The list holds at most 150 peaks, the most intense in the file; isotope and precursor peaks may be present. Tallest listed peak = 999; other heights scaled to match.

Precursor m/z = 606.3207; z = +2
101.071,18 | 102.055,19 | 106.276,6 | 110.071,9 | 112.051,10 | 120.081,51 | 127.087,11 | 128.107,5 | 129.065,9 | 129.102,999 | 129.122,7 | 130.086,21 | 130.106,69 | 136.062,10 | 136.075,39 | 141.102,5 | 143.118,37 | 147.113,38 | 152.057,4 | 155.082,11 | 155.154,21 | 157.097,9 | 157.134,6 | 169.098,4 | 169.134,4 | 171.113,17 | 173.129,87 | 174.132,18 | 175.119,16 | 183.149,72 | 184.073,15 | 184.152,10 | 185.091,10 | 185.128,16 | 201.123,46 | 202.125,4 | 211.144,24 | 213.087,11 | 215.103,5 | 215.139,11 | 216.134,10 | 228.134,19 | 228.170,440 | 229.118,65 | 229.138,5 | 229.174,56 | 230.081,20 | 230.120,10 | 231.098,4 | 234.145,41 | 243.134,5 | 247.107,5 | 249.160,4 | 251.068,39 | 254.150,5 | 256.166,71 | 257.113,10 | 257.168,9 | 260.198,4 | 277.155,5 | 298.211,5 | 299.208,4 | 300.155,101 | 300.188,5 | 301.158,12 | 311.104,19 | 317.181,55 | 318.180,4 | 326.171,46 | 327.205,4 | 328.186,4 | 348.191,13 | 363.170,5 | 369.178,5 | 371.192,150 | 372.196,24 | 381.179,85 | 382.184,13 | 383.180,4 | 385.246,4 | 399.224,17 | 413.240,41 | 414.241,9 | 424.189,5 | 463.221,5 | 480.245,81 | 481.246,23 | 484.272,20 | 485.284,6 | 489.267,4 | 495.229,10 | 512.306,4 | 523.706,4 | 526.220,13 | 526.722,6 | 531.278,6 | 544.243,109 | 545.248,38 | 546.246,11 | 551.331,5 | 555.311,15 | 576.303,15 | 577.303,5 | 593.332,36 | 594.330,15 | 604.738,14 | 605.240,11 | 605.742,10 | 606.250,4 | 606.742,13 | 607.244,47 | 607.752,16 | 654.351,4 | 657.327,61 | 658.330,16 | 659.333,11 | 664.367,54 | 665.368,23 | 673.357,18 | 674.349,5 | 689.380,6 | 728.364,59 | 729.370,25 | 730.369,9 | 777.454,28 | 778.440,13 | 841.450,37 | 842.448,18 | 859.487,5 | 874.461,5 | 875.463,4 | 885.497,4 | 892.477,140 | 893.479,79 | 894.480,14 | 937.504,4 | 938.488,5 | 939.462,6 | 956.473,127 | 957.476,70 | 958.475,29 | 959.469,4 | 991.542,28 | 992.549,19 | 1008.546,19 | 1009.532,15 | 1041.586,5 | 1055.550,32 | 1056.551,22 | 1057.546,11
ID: [Carbamidomethyl]-VVDLAIYM[Oxidation]SK
Conf.: fairly high
Modifications: carbamidomethylation on the N-terminus and oxidation on M8 | Calculated mass: 1210.6268 Da | Matched intensity: 78% | Backbone bonds with an ion: 9 of 9 | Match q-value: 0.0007 | Measured neutral mass: 1210.627 Da
Fragment assignments:
129.102 → a1
130.086 → y1-NH3
130.106 → a1 isotope
136.075 → Imm-Y
147.113 → y1
157.097 → b1
157.134 → int(LA-CO)
185.128 → int(LA)
201.123 → int(DL-CO)
202.125 → int(DL-CO) isotope
215.103 → int(VD)
216.134 → y2-H2O
228.170 → a2
229.118 → int(DL)
229.174 → a2 isotope
234.145 → y2
249.160 → int(IY-CO)
256.166 → b2
257.168 → b2 isotope
277.155 → int(IY)
298.211 → int(LAI)
300.155 → int(DLA)
301.158 → int(DLA) isotope
311.104 → int(YM[Oxidation])
317.181 → y3-CH4SO
328.186 → int(VDL)
348.191 → int(AIY)
363.170 → y3-H2O
371.192 → b3
372.196 → b3 isotope
381.179 → y3
382.184 → y3 isotope
399.224 → int(VDLA)
413.240 → int(DLAI)
414.241 → int(DLAI) isotope
424.189 → int(IYM[Oxidation])
480.245 → y4-CH4SO
481.246 → y4-CH4SO isotope
484.272 → b4
495.229 → int(AIYM[Oxidation])
544.243 → y4
545.248 → y4 isotope
555.311 → b5
593.332 → y5-CH4SO
594.330 → y5-CH4SO isotope
657.327 → y5
658.330 → y5 isotope
659.333 → y5 2nd isotope
664.367 → y6-CH4SO
665.368 → y6-CH4SO isotope
728.364 → y6
729.370 → y6 isotope
730.369 → y6 2nd isotope
777.454 → y7-CH4SO
841.450 → y7
842.448 → y7 isotope
892.477 → y8-CH4SO
893.479 → y8-CH4SO isotope
894.480 → y8-CH4SO 2nd isotope
956.473 → y8
957.476 → y8 isotope
958.475 → y8 2nd isotope
991.542 → y9-CH4SO
992.549 → y9-CH4SO isotope
1055.550 → y9
1056.551 → y9 isotope
1057.546 → y9 2nd isotope

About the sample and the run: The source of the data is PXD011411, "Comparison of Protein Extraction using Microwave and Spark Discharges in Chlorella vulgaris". Organism of origin: Chlorella vulgaris. Experimental condition: material: whole cells; treatment: spark discharge; extract: pellet; time: directly processed. Proteins were digested with trypsin. Mass spectrometer Q Exactive, fragmentation HCD.